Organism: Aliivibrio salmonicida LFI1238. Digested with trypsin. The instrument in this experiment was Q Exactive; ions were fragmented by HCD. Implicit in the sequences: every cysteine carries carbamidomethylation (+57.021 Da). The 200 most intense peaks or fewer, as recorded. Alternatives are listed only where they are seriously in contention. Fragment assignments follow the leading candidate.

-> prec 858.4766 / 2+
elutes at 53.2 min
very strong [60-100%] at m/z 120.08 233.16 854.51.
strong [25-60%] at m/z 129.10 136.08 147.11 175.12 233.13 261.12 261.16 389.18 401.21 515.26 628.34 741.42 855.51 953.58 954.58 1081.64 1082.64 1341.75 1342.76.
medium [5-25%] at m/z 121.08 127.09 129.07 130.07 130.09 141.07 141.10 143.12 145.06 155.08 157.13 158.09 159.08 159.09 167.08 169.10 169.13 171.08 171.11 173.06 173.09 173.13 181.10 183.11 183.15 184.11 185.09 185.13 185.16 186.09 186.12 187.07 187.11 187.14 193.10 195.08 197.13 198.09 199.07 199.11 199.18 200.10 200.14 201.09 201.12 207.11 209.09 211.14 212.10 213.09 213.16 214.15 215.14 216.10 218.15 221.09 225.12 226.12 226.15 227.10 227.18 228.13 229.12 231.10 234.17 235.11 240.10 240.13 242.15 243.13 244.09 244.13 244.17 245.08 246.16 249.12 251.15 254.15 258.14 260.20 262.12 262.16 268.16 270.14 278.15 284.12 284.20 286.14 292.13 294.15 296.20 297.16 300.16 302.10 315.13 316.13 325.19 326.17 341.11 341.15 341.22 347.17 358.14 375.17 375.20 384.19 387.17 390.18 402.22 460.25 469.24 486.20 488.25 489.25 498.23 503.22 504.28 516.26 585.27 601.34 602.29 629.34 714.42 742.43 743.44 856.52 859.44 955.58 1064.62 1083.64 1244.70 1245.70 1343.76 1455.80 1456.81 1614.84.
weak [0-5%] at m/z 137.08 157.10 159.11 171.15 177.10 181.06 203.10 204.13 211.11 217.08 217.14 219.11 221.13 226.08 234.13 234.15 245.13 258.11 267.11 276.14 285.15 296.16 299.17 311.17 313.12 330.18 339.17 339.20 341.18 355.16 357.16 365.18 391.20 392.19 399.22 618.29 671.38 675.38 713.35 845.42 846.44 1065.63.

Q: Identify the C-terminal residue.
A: Arginine, written R.

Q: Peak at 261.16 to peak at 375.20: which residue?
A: Taking the difference yields 114.04, in agreement with asparagine (N), residue mass 114.04.

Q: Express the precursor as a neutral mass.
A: 1714.939 Da, found by subtracting 1.00728 from the m/z and multiplying the difference by 2.

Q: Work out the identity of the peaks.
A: 175.12 [y1+], 401.21 [y3+], 515.26 [y4+], 628.34 [y5+], 741.42 [y6+], 854.51 [y7+], 953.58 [y8+], 1081.64 [y9+], 1244.70 [y10+], 1341.75 [y11+], 671.38 [y11++], 1455.80 [y12+], 261.16 [b2+], 375.20 [b3+], 158.09 [y1-NH3+], 384.19 [y3-NH3+], 498.23 [y4-NH3+], 1064.62 [y9-NH3+], 618.29 [b5-NH3+], 845.42 [b7-NH3+], 233.16 [a2+], 184.11 [NP-CO internal], 185.16 [VI-CO internal], 199.11 [PE-CO internal], 199.18 [IL-CO internal], 200.14 [QV-CO internal], 209.09 [PE-H2O internal], 212.10 [NP internal], 213.16 [VI internal], 227.10 [PE internal], 227.18 [IL internal], 228.13 [QV internal], 233.13 [PY-CO internal], 261.12 [PY internal], 262.12 [FN internal], 292.13 [YQ internal], 325.19 [INP internal], 341.15 [NPE internal], 341.22 [QVI internal], 375.17 [NPY internal], 389.18 [PYQ internal], 391.20 [YQV internal], 488.25 [PYQV internal], 503.22 [NPYQ internal], 504.28 [YQVI internal], 601.34 [PYQVI internal], 714.42 [PYQVIL internal], 120.08 [F immonium], 136.08 [Y immonium], 121.08 [F immonium 13C], 137.08 [Y immonium 13C], 234.13 [PY-CO internal 13C], 234.17 [a2+ 13C], 262.16 [b2+ 13C], 390.18 [PYQ internal 13C], 402.22 [y3+ 13C], 489.25 [PYQV internal 13C], 516.26 [y4+ 13C], 629.34 [y5+ 13C], 742.43 [y6+ 13C], 743.44 [y6+ 13C2], 855.51 [y7+ 13C], 856.52 [y7+ 13C2], 954.58 [y8+ 13C], 955.58 [y8+ 13C2], 1065.63 [y9-NH3+ 13C], 1082.64 [y9+ 13C], 1083.64 [y9+ 13C2], 1245.70 [y10+ 13C], 1342.76 [y11+ 13C], 1343.76 [y11+ 13C2], 1456.81 [y12+ 13C]

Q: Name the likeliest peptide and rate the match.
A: LFNPYQVILINPER
Est. probability: 0.99

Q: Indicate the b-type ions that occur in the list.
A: b2 and b3.